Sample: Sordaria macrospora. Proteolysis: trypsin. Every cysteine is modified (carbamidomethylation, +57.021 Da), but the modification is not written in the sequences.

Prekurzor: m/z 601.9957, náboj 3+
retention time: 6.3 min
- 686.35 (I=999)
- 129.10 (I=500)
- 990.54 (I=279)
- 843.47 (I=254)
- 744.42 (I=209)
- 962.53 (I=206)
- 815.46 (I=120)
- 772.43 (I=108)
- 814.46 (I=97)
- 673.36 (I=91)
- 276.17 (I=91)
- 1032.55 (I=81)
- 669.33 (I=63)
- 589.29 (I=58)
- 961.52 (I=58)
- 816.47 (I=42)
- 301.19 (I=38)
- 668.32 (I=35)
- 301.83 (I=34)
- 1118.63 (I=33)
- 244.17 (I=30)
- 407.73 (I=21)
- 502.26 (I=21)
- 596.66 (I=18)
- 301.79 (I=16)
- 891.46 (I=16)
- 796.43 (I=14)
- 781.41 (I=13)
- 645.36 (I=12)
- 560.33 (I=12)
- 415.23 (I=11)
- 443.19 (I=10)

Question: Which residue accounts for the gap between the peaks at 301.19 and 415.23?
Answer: Spacing 114.04 -> asparagine (N), residue mass 114.04.

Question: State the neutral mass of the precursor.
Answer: That works out to 1802.965 Da: (m/z − 1.00728) × 3.

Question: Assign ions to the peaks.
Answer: 686.35 -> y(7) | 129.10 -> y(1)-H2O | 990.54 -> b(9) | 843.47 -> b(8) | 772.43 -> b(7) | 814.46 -> y(8) | 673.36 -> b(6) | 276.17 -> int. FK | 1032.55 -> y(10) | 669.33 -> y(7)-NH3 | 589.29 -> y(6) | 961.52 -> y(9) | 301.19 -> y(3) | 1118.63 -> b(10) | 244.17 -> y(2) | 407.73 -> y(8)^2+ | 502.26 -> y(5) | 796.43 -> y(8)-H2O | 415.23 -> y(4) | 443.19 -> int. PSSNG

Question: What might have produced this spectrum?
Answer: RKETSAVAFKPSSNGPK
Certainty: 0.99

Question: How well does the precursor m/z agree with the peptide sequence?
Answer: That is an error of +0.8 ppm, since the calculated m/z is 601.9952.

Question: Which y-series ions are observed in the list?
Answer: y2, y3, y4, y5, y6, y7, y8, y9 and y10.

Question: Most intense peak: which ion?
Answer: m/z 686.35 is due to y(7), that is, the last 7 residues (PSSNGPK), charge 1+.